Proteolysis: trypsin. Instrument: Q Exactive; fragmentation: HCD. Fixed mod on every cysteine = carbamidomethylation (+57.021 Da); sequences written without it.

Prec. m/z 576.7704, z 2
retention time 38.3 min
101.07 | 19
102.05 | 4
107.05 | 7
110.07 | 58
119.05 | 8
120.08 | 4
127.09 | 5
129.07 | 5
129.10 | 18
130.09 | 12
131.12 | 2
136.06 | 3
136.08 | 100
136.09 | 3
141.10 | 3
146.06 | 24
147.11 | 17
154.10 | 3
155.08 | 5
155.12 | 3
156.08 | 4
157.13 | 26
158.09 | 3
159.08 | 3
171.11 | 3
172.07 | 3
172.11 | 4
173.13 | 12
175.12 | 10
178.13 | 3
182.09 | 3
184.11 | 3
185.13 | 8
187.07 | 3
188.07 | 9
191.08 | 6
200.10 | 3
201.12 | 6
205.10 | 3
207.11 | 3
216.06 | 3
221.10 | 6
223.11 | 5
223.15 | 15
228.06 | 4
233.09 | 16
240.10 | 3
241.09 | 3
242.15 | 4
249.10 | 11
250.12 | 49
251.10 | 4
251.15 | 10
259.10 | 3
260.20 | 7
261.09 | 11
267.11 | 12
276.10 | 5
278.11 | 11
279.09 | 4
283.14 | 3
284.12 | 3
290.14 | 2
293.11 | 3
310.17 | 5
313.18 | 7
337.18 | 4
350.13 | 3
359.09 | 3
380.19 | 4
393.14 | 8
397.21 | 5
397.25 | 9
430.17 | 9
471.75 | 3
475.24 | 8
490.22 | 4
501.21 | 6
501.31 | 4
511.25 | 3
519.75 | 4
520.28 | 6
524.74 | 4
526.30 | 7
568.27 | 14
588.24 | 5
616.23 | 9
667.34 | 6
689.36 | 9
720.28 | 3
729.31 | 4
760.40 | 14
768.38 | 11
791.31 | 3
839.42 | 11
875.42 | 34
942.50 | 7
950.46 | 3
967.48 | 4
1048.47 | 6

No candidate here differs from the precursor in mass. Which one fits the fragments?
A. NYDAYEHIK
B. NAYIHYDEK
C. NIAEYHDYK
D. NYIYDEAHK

The peptide is NYDAYEHIK (A). b and y ions that find a matching peak: 10 for A, 2 for B, 3 for C and 4 for D.

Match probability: 99%
Identified fragments:
* 136.08 = Imm-Y
* 110.07 = Imm-H
* 250.12 = a_2
* 875.42 = y_7
* 129.10 = y_1-H2O
* 147.11 = y_1
* 223.15 = internal-HI-CO
* 760.40 = y_6
* 130.09 = y_1-NH3
* 267.11 = internal-EH
* 249.10 = internal-EH-H2O
* 261.09 = b_2-NH3
* 278.11 = b_2
* 251.15 = internal-HI
* 430.17 = internal-YEH
* 689.36 = y_5
* 397.25 = y_3
* 393.14 = b_3
* 260.20 = y_2
* 526.30 = y_4
* 501.21 = internal-AYEH
* 519.75 = y_8^2
* 251.10 = internal-YD-CO
* 279.09 = internal-YD
* 380.19 = internal-EHI
* 102.05 = Imm-E
* 187.07 = internal-DA
* 159.08 = internal-DA-CO
* 293.11 = internal-YE
* 350.13 = internal-YDA